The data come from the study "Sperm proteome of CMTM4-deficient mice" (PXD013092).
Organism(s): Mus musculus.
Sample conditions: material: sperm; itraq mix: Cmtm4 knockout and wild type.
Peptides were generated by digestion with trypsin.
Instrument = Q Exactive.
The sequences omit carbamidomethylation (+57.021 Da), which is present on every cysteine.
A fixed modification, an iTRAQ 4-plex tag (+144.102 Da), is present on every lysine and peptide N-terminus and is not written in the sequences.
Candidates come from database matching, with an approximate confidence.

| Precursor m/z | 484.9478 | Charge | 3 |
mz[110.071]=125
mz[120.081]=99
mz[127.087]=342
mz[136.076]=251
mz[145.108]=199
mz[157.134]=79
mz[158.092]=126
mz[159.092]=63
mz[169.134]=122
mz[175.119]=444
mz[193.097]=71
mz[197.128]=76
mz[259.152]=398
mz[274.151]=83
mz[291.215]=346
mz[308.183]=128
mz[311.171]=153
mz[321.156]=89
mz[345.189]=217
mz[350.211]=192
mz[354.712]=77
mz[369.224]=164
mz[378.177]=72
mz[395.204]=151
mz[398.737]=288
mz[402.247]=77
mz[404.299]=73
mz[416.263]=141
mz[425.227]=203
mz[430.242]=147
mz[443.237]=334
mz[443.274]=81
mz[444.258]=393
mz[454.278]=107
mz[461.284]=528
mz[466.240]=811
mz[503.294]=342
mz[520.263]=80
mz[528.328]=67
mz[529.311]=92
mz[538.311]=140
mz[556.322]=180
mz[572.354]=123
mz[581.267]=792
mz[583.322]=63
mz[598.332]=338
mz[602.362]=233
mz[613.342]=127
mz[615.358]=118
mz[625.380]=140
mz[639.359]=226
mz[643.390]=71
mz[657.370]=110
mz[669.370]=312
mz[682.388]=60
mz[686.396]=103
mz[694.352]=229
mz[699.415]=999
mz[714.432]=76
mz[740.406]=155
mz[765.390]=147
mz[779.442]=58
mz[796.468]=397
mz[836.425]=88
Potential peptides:
#1 NPSLTPPVNITR | 0.99
Mass error: -0.2 ppm | Matched intensity: 39% | Cleavages seen: 8 of 11 | Order taken from the database: P2-S3, N9-T11
Peaks accounted for:
175.119 → y1
503.294 → y4
602.362 → y5
699.415 → y6
350.211 → y6++
796.468 → y7
398.737 → y7++
259.152 → b1
443.237 → b3
556.322 → b4
657.370 → b5
158.092 → y1-NH3
682.388 → y6-NH3
779.442 → y7-NH3
425.227 → b3-H2O
538.311 → b4-H2O
639.359 → b5-H2O
528.328 → a4
311.171 → int PVN
145.108 → cleaved tag